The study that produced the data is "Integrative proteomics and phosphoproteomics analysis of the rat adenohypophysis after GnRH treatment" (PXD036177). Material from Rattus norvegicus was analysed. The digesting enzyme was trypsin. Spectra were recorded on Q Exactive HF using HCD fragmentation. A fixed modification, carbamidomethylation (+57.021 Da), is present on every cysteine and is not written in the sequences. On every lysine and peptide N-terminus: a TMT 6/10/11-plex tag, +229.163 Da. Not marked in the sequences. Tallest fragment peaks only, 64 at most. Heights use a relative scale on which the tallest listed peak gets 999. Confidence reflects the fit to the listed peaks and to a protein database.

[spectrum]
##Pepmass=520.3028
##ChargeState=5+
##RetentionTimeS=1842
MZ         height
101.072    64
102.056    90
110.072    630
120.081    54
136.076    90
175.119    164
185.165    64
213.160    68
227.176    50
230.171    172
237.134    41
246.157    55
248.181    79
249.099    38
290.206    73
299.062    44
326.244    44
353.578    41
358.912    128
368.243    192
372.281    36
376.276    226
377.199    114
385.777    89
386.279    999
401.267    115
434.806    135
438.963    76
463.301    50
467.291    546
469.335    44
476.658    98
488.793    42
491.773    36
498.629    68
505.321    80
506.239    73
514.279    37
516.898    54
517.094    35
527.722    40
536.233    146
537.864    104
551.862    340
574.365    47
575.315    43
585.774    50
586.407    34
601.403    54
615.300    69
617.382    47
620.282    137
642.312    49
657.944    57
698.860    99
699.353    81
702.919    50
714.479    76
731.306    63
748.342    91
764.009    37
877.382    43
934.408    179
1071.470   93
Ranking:
1. ALKPPHVILVHGEQNEMAR: near certain, 99%
PTMs: only the fixed ones | Calculated mass: 2596.4677 Da | Precursor error: +3.8 ppm | Bonds covered: 15 of 18 | Protein: Cleavage and polyadenylation specific factor 3 (Cpsf3, A0A8I5ZTR8) | Position in protein: 408-426 | Order not shown by the fragments: A1-K3, P5-H6
Ions assigned: y1 175.119, y2 246.157, y3 377.199, y4 506.239, y5 620.282, y6 748.342, y7 877.382, y8 934.408, y9 1071.470, y9²⁺ 536.233, y10²⁺ 585.774, y11²⁺ 642.312, y12²⁺ 698.860, b3²⁺ 386.279, b4²⁺ 434.806, b6²⁺ 551.862, b6³⁺ 368.243, b7²⁺ 601.403, b7³⁺ 401.267, b8²⁺ 657.944, b8³⁺ 438.963, b9²⁺ 714.479, b9³⁺ 476.658, b10²⁺ 764.009, b12³⁺ 574.365, b13³⁺ 617.382, y6-NH3 731.306, y9-NH3²⁺ 527.722, parent-NH3⁵⁺ 516.898, internal VI-CO 185.165, internal VI 213.160, internal IL 227.176, internal HV 237.134, internal VIL 326.244, internal HVIL 463.301, imm Q 101.072, imm E 102.056, imm H 110.072, intact tag 230.171, parent-NH3⁵⁺ iso1 517.094